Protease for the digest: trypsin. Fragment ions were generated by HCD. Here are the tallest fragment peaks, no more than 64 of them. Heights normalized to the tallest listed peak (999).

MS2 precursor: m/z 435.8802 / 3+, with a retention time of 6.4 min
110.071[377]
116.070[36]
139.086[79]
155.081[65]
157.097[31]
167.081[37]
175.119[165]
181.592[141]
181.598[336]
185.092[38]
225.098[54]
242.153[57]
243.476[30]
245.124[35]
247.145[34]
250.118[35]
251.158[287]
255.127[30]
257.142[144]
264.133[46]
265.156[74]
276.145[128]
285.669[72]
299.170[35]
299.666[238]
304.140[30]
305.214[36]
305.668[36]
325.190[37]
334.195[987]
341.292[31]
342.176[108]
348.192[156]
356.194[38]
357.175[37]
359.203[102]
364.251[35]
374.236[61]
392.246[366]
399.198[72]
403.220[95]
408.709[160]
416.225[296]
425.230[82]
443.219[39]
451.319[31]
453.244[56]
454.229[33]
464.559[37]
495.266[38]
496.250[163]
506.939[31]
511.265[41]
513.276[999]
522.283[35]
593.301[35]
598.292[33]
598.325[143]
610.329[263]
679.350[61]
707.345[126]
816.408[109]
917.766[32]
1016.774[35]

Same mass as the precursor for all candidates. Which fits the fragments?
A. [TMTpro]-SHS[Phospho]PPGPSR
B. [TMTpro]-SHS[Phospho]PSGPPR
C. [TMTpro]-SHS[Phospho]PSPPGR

[TMTpro]-SHS[Phospho]PPGPSR (A).

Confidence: 0.99
Marked peaks: 110.071 H immonium; 155.081 int. PG; 157.097 int. PS-CO; 167.081 int. PS-H2O; 175.119 y1; 185.092 int. PS; 245.124 y2-NH3; 257.142 y5^2; 265.156 b2^2; 299.666 b3-H3PO4^2; 305.214 tag ion; 305.668 y6^2; 342.176 y3-NH3; 348.192 b4-H3PO4^2; 359.203 y3; 364.251 a1; 392.246 b1; 399.198 y4-NH3; 403.220 parent-H3PO4^3; 408.709 y8-H3PO4^2; 416.225 y4; 425.230 b6-H3PO4^2; 495.266 y5-H2O; 496.250 y5-NH3; 513.276 y5; 593.301 y6-NH3; 598.325 b3-H3PO4; 610.329 y6; 679.350 y7-H3PO4; 816.408 y8-H3PO4